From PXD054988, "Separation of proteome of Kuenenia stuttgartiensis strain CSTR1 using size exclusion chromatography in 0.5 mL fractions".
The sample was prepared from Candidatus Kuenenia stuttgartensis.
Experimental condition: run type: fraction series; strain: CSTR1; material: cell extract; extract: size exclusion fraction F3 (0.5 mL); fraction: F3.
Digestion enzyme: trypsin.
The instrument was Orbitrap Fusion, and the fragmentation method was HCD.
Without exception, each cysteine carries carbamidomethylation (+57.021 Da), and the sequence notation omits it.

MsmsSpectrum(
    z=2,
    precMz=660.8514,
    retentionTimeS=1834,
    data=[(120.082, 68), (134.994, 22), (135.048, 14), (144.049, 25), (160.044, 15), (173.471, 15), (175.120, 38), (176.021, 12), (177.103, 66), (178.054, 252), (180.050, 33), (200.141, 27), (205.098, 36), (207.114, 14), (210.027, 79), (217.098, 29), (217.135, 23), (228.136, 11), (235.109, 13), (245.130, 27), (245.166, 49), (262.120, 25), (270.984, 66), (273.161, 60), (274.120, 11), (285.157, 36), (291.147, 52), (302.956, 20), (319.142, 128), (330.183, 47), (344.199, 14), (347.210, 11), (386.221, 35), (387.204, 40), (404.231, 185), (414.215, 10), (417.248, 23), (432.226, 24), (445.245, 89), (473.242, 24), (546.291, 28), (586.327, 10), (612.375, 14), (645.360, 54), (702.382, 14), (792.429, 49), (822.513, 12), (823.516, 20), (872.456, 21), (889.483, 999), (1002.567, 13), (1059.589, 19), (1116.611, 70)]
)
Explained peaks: 175.120 = y1 +R, 417.248 = y3 +IE, 546.291 = y4 +E, 645.360 = y5 +V, 792.429 = y6 +F, 889.483 = y7 +P, 445.245 = y7²⁺, 1002.567 = y8 +I, 1059.589 = y9 +G, 1116.611 = y10 +G, 205.098 = b2 +GF, 262.120 = b3 +G, 319.142 = b4 +G, 432.226 = b5 +I, 872.456 = y7-NH3, 414.215 = b5-H2O, 177.103 = a2, 291.147 = a4, 404.231 = a5, 217.135 = int(PF-CO), 228.136 = int(GGI), 245.130 = int(PF), 344.199 = int(PFV), 473.242 = int(PFVE), 586.327 = int(PFVEI), 120.082 = imm F
Peptide: GFGGIPFVEIER
Probability correct: 0.99
Mods: none
Elemental formula: C62H93N15O17
Monoisotopic mass: 1319.6874 Da
Bond coverage: 9 of 11
Protein's organism: Kuenenia stuttgartiensis
Neutral mass: 1319.688 Da
Specificity: one end was not made by the enzyme
Residues the ladder does not order: G1-F2, I10-E11